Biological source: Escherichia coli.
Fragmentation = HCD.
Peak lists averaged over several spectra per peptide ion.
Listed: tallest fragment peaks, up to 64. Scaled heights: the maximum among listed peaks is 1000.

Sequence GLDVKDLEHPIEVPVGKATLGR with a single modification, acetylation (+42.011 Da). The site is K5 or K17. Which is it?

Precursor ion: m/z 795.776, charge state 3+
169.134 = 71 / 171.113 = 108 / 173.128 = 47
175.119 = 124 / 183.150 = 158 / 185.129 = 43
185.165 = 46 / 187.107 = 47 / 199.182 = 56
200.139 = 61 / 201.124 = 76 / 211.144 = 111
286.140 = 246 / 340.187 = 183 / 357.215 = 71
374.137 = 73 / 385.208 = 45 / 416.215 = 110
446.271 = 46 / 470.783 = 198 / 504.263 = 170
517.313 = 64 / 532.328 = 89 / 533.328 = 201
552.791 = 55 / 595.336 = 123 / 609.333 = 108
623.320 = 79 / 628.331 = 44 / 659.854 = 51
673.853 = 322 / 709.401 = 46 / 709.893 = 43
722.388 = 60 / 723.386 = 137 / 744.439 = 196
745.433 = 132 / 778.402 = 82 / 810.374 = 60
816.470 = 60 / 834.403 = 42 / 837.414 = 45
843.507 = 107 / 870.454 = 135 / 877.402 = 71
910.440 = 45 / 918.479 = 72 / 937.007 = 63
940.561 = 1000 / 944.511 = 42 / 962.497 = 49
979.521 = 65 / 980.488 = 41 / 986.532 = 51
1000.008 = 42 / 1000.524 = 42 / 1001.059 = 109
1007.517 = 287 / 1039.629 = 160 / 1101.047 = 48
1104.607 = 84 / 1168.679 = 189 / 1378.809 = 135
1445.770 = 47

The site is K17, that is, GLDVKDLEHPIEVPVGK(+42.01)ATLGR. b12++ at 673.853, y9 at 940.561 and b9 at 1007.517: consistent with K17, not with K5.

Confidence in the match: confident
Assigned peaks: 171.11: b2, 175.12: y1, 183.15: PI-CO internal, 211.14: PI internal, 286.14: b3, 340.19: PIE internal, 357.22: a4, 385.21: b4, 446.27: y4, 470.78: y9++, 504.26: b9++, 517.31: y5, 552.79: b10++, 609.33: b11++, 628.33: b6, 673.85: b12++, 723.39: b13++, 744.44: y7, 745.43: y7 13C, 843.51: y8, 870.45: b8, 937.01: y17++, 940.56: y9, 979.52: a9, 1001.06: y18++, 1007.52: b9, 1039.63: y10, 1168.68: y11, 1378.81: y13, 1445.77: b13